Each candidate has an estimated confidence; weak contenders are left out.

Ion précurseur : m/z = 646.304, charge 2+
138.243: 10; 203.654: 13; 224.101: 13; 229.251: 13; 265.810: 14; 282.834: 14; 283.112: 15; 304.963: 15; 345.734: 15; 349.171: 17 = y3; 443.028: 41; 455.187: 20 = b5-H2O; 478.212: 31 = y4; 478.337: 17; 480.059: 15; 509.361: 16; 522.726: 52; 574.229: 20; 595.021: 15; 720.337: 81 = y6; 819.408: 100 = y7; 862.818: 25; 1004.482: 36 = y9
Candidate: ESAGQVELESDK (fairly high)
Elemental formula: C52H86N14O24 | Calculated monoisotopic mass: 1290.5939 Da | Stretches of unproven order: E1-A3, G4-Q5, E7-L8, S10-K12

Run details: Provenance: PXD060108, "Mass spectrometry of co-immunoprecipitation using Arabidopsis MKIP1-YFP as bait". The sample was obtained from Arabidopsis thaliana. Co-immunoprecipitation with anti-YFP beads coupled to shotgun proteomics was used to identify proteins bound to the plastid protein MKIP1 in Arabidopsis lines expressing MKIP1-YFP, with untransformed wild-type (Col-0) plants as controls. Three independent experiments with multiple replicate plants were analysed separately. Peptides were generated by digestion with trypsin. MS/MS acquired on Q Exactive. The software merged each recognised isotope cluster into one peak at charge 1.